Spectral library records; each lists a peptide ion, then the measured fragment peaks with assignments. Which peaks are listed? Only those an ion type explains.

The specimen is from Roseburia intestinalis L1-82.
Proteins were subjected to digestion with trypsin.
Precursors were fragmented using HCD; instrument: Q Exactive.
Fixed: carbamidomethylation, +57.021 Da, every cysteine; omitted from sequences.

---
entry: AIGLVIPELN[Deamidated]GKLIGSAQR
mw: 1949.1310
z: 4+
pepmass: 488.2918
peak_list:
  143.118: 22  # int. IG-CO
  157.133: 81  # a2
  171.113: 30  # int. IG
  175.119: 19  # y1
  185.128: 33  # b2
  185.165: 13  # int. LV-CO
  186.124: 10  # int. GK
  199.108: 38  # int. PE-CO
  211.144: 5  # int. IP
  213.159: 6  # int. LV
  227.102: 74  # int. PE
  242.150: 34  # b3
  270.181: 61  # int. GLV
  284.197: 10  # int. IGL
  301.150: 11  # int. N[Deamidated]GK
  310.212: 5  # int. VIP
  327.239: 24  # a4
  340.186: 18  # int. IPE
  355.234: 30  # b4
  355.268: 6  # int. KLI
  374.214: 7  # y3
  383.265: 10  # int. IGLV
  414.234: 23  # int. LN[Deamidated]GK
  426.307: 18  # a5
  436.769: 4  # y8++
  454.302: 33  # b5
  455.214: 16  # int. PELN[Deamidated]
  461.246: 12  # y4
  461.924: 10  # y13+++
  465.280: 13  # y9++
  518.268: 100  # y5
  522.794: 37  # y10++
  567.386: 7  # b6
  579.336: 30  # y11++
  631.352: 69  # y6
  634.852: 6  # y12-H2O++
  640.329: 7  # int. PELN[Deamidated]GK
  643.856: 10  # y12++
  683.377: 8  # y13-H2O++
  692.382: 42  # y13++
  744.436: 47  # y7
  872.531: 5  # y8
  929.552: 26  # y9
  1044.579: 31  # y10
  1157.663: 10  # y11
Match confidence: 99%